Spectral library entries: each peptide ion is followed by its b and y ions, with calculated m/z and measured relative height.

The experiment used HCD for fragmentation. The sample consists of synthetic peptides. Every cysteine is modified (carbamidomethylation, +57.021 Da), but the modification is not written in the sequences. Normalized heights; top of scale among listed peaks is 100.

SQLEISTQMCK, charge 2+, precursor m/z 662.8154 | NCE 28
• mass 147.113 | y 5 | ann y1
• mass 216.098 | y 100 | ann b2
• mass 307.143 | y 11 | ann y2
• mass 329.182 | y 27 | ann b3
• mass 438.184 | y 10 | ann y3
• mass 458.225 | y 25 | ann b4
• mass 555.270 | y 4 | ann y9(2+)
• mass 566.242 | y 5 | ann y4
• mass 571.309 | y 6 | ann b5
• mass 619.299 | y 1 | ann y10(2+)
• mass 658.341 | y 1 | ann b6
• mass 667.290 | y 16 | ann y5
• mass 754.322 | y 65 | ann y6
• mass 867.406 | y 56 | ann y7
• mass 996.449 | y 61 | ann y8
• mass 1109.533 | y 72 | ann y9

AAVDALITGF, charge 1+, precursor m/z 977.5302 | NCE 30
• mass 143.081 | y 6 | ann b2
• mass 166.086 | y 4 | ann y1
• mass 223.108 | y 4 | ann y2
• mass 242.150 | y 7 | ann b3
• mass 324.155 | y 14 | ann y3
• mass 357.177 | y 41 | ann b4
• mass 428.214 | y 88 | ann b5
• mass 437.239 | y 4 | ann y4
• mass 541.298 | y 100 | ann b6
• mass 550.324 | y 2 | ann y5
• mass 654.382 | y 11 | ann b7
• mass 755.430 | y 4 | ann b8
• mass 812.451 | y 2 | ann b9

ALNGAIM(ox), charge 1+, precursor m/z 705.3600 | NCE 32
• mass 166.053 | y 59 | ann y1
• mass 185.128 | y 11 | ann b2
• mass 279.137 | y 100 | ann y2
• mass 299.171 | y 7 | ann b3
• mass 350.174 | y 9 | ann y3
• mass 356.193 | y 40 | ann b4
• mass 407.196 | y 11 | ann y4
• mass 427.230 | y 52 | ann b5
• mass 521.239 | y 7 | ann y5
• mass 540.314 | y 7 | ann b6

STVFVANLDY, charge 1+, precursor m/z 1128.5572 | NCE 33
• mass 182.081 | y 6 | ann y1
• mass 189.087 | y 15 | ann b2
• mass 288.155 | y 100 | ann b3
• mass 297.108 | y 11 | ann y2
• mass 410.192 | y 7 | ann y3
• mass 435.224 | y 100 | ann b4
• mass 534.292 | y 33 | ann b5
• mass 595.272 | y 4 | ann y5
• mass 605.329 | y 17 | ann b6
• mass 719.372 | y 6 | ann b7
• mass 832.456 | y 19 | ann b8

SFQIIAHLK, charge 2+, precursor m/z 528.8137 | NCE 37
• mass 147.113 | y 25 | ann y1
• mass 235.108 | y 67 | ann b2
• mass 260.197 | y 42 | ann y2
• mass 291.192 | y 4 | ann y5(2+)
• mass 363.166 | y 50 | ann b3
• mass 397.256 | y 79 | ann y3
• mass 468.293 | y 96 | ann y4
• mass 476.250 | y 12 | ann b4
• mass 581.377 | y 100 | ann y5
• mass 694.461 | y 92 | ann y6
• mass 822.520 | y 42 | ann y7